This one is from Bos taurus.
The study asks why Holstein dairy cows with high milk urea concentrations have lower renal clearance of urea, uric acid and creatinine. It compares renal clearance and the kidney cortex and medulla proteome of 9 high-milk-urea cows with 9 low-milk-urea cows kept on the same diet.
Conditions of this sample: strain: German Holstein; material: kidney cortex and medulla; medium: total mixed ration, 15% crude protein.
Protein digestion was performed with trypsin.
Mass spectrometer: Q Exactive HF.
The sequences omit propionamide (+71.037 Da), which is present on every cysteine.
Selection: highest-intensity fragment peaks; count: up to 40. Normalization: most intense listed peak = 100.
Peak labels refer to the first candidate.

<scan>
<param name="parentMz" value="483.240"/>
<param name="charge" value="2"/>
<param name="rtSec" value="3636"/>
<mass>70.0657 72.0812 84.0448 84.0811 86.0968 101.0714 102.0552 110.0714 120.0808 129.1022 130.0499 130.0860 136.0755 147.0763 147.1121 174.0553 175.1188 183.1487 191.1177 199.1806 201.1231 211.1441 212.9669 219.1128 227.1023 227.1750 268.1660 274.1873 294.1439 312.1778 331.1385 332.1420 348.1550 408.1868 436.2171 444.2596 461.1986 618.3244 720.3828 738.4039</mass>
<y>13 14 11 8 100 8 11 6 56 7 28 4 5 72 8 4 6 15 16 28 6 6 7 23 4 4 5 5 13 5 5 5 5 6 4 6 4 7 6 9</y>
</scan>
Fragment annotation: 147.0763 y1; 294.1439 y2; 408.1868 y4; 618.3244 y6; 219.1128 b2; 348.1550 b3; 130.0499 y1-NH3; 191.1177 a2; 183.1487 int PI-CO; 211.1441 int PI; 227.1023 int EP; 268.1660 int PIG; 70.0657 P immonium; 84.0448 E-H2O immonium; 86.0968 L/I immonium; 101.0714 Q immonium; 102.0552 E immonium; 120.0808 F immonium
Proposed peptide: FAEPIGGFQ, probability 99%
Molecular formula: C46H64N10O13 | Monoisotopic mass: 964.4654 Da | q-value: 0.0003 | Organism: Bos taurus | Residues the ladder does not order: F1-A2, P4-I5